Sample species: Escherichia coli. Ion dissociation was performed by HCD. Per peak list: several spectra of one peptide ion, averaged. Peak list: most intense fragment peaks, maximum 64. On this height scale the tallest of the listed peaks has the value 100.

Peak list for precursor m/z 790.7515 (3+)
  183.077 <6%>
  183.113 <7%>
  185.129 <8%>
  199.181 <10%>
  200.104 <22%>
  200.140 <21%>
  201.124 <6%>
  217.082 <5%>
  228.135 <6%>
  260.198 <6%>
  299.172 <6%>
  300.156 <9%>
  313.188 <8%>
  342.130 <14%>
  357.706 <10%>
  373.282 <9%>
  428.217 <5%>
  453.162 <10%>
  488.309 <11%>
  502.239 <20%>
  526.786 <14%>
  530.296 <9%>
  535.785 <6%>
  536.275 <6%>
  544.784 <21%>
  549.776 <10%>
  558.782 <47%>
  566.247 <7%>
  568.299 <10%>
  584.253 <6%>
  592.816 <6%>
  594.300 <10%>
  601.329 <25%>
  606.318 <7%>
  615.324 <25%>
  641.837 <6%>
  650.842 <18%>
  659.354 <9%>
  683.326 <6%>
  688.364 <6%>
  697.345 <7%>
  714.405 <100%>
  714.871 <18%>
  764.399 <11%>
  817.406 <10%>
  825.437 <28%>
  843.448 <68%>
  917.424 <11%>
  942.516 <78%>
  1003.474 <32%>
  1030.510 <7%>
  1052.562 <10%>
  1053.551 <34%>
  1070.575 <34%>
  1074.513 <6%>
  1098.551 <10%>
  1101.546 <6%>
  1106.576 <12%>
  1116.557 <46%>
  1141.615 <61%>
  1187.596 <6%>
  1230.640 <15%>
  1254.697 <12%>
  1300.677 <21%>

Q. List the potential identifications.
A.
#1 AKSDKASEGELLAQVEPEDLIK [high]

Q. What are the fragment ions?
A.
  260.198 y2 +IK
  373.282 y3 +L
  488.309 y4 +D
  714.405 y6 +PE
  357.706 y6++
  843.448 y7 +E
  942.516 y8 +V
  1070.575 y9 +Q
  1141.615 y10 +A
  1254.697 y11 +L
  200.140 b2 +AK
  530.296 b5 +SDK
  601.329 b6 +A
  688.364 b7 +S
  817.406 b8 +E
  1003.474 b10 +GE
  502.239 b10++
  1116.557 b11 +L
  558.782 b11++
  615.324 b12++ +L
  1300.677 b13 +A
  650.842 b13++
  714.871 b14++ +Q
  764.399 b15++ +V
  825.437 y7-H2O
  1052.562 y9-H2O
  1053.551 y9-NH3
  526.786 y9-H2O++
  183.113 b2-NH3
  1098.551 b11-H2O
  549.776 b11-H2O++
  606.318 b12-H2O++
  641.837 b13-H2O++
  185.129 int LA
  200.104 int AQ
  217.082 int SE
  228.135 int QV
  299.172 int AQV
  300.156 int GEL
  313.188 int LAQ
  342.130 int PED
  428.217 int AQVE
  568.299 int PEDLI

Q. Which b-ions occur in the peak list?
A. b2, b5, b6, b7, b8, b10, b11, b12, b13, b14 and b15.